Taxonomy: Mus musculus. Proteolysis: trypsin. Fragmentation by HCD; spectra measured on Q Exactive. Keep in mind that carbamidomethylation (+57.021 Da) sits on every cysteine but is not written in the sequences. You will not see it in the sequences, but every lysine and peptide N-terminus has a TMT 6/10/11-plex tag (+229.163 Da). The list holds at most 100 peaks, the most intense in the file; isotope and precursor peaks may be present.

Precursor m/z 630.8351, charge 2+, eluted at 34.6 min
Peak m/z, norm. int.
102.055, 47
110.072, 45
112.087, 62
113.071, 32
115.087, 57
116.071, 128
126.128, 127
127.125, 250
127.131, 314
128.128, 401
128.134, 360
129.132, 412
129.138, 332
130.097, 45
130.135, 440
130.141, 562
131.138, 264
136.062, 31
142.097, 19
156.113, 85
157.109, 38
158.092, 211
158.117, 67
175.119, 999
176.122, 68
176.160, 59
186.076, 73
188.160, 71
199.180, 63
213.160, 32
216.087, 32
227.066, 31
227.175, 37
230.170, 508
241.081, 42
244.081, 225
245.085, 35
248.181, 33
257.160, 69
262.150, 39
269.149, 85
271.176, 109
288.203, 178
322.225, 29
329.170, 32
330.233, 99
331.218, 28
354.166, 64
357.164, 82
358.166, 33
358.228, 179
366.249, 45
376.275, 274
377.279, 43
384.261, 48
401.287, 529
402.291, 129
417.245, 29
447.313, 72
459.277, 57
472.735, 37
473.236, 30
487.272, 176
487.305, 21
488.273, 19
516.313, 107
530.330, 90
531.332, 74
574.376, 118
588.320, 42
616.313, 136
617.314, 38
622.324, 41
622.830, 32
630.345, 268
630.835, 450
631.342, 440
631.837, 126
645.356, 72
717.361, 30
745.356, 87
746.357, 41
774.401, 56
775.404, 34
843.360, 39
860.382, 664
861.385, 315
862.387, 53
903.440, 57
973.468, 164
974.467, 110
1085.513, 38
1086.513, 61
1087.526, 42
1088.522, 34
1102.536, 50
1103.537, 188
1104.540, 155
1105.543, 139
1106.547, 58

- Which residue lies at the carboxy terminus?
  R, arginine.

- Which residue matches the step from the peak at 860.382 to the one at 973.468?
  Observed difference: 113.086. Matching residue: leucine or isoleucine (L/I). Residue mass: 113.084.

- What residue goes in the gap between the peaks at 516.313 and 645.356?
  The distance between the peaks is 129.043, which fits the residue mass of glutamate (E), 129.043.

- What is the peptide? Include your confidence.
  QEEEDLLR
How sure: very high
Close rivals: none in contention

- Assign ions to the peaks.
  175.119 y1, 860.382 b5, 130.141 reporter, 401.287 y3, 230.170 cleaved tag, 630.835 precursor^2, 130.135 reporter, 631.342 precursor^2 M+1, 129.132 reporter, 128.128 reporter, 128.134 reporter, 129.138 reporter, 861.385 b5 M+1, 127.131 reporter, 131.138 reporter, 127.125 reporter, 158.092 y1-NH3, 358.228 b1, 288.203 y2, 487.272 b2, 973.468 b6, 616.313 b3, 402.291 y3 M+1, 126.128 reporter, 974.467 b6 M+1, 271.176 y2-NH3, 516.313 y4, 330.233 a1, 745.356 b4, 645.356 y5, 176.122 y1 M+1, 199.180 int LL-CO, 112.087 immonium R-NH3, 903.440 y7, 459.277 a2, 774.401 y6, 862.387 b5 M+2, 384.261 y3-NH3, 102.055 immonium E, 588.320 a3, 622.324 precursor-NH3^2, 746.357 b4 M+1, 843.360 b5-NH3, 157.109 y1-H2O, 617.314 b3 M+1, 227.175 int LL, 775.404 y6 M+1, 622.830 precursor-NH3^2 M+1, 717.361 a4, 488.273 b2 M+1